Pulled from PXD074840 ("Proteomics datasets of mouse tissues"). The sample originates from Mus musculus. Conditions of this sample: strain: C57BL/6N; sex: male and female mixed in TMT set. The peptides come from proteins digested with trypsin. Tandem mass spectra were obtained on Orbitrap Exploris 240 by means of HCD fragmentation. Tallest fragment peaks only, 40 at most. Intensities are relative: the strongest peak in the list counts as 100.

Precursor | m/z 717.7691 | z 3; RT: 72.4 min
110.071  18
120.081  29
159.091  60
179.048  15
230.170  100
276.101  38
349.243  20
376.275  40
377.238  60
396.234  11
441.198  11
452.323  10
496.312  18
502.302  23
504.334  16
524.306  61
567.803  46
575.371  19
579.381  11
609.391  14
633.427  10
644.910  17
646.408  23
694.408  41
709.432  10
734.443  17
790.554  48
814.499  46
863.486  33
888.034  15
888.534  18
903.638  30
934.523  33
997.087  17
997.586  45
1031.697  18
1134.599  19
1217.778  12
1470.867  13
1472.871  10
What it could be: {"[+229.1629]-FFPLEAWQIGK[+229.1629]K[+229.1629]": "high"}
Modified residues: a TMT 6/10/11-plex tag on the N-terminus, a TMT 6/10/11-plex tag on K11 and a TMT 6/10/11-plex tag on K12 | Precursor mass error: -0.3 ppm | Residues the ladder does not order: P3-L4, G10-K11
Annotated peaks:
120.081 → immonium F
159.091 → immonium W
230.170 → cleaved tag
349.243 → a1
376.275 → y1
377.238 → b1
452.323 → y4(2+)
496.312 → a2
524.306 → b2
609.391 → y6(2+)
644.910 → y7(2+)
709.432 → y8(2+)
734.443 → b4
790.554 → y3
814.499 → y10(2+)
863.486 → b5
888.034 → y11(2+)
888.534 → y11(2+) iso1
903.638 → y4
934.523 → b6
1031.697 → y5
1217.778 → y6
Likely co-fragmented peptide: [+229.1629]-HLVDPIDDIFLAAQK[+229.1629] (3+), giving y2 504.334, y3 575.371, b3 579.381, y4 646.408, b4 694.408, b8 1134.599